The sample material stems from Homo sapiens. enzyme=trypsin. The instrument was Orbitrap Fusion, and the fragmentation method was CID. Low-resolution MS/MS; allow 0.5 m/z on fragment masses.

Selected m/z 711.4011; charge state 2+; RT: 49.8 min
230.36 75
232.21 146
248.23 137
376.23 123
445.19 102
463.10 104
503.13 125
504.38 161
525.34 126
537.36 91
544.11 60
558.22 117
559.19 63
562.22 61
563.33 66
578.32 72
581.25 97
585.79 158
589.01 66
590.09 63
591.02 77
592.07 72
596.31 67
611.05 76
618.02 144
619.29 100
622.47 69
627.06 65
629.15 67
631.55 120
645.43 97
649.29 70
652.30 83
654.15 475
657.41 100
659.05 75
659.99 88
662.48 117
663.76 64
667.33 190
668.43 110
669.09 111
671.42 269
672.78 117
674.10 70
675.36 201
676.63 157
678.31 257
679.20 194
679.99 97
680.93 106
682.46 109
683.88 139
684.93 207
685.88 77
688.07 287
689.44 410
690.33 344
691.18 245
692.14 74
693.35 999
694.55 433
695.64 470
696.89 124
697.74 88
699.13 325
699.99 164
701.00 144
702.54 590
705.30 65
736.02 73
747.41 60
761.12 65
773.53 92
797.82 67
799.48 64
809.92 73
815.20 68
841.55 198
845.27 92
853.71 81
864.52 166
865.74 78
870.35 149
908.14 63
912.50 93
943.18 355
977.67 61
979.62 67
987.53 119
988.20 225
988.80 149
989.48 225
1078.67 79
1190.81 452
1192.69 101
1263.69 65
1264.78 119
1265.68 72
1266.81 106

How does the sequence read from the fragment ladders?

A neutral mass of 1420.788 Da follows from the precursor at m/z 711.4011 with charge 2+.

Series: y; read from: C-terminus; start: water plus a proton (19.018):
y2 232.21: +213.19 = a gap (could be G + R, or N + V, in either order)
y 581.25: +349.04 = a gap (could be W + Y, in either order)
y 864.52: +283.27 = a gap (could be P + W, in either order)
y 977.67: +113.15 = L/I
y 1078.67: +101.00 = T
Whole peptide (MH+) minus the last y ion: 343.12 = N with the terminal +229.16

b-ion series, N-terminus onward, starting at 1.007 (a proton):
b2 445.19: +444.18 = a gap (could be N + T, or Q + S, after taking off the terminal +229.16, in either order)
b3 558.22: +113.03 = L/I
b4 671.42: +113.20 = L/I
b 841.55: +170.13 = a gap (could be A + V, or G + L/I, in either order)
b 912.50: +70.95 = A
b 1190.81: +278.31 = a gap (could be D + Y, or F + M, or M + M(+15.99), in either order)
Gap between the last b ion and the whole peptide (MH+, less water): 212.97 = a gap (could be G + R, or N + V, in either order)

These singly charged ions give only part of the sequence: (tmt)-NTLL<gap 170.13>A<gap 278.31><gap 213.19>. Any L could be I.

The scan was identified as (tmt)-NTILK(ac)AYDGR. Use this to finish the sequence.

K(ac) accounts for the 170.13 gap (calc. 170.106).
YD accounts for the 278.31 gap (calc. 278.090).
GR accounts for the 213.19 gap (calc. 213.123).
Peptide mass: 1420.788 Da (calculated).

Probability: 99%
Assigned peaks:
y2: 232.21
y6^2: 376.23
b2: 445.19
b3: 558.22
y5-18: 563.33
y5: 581.25
b4: 671.42
p-18^2: 702.54
b5: 841.55
y7: 864.52
b6: 912.50
y8: 977.67
y9: 1078.67
b8: 1190.81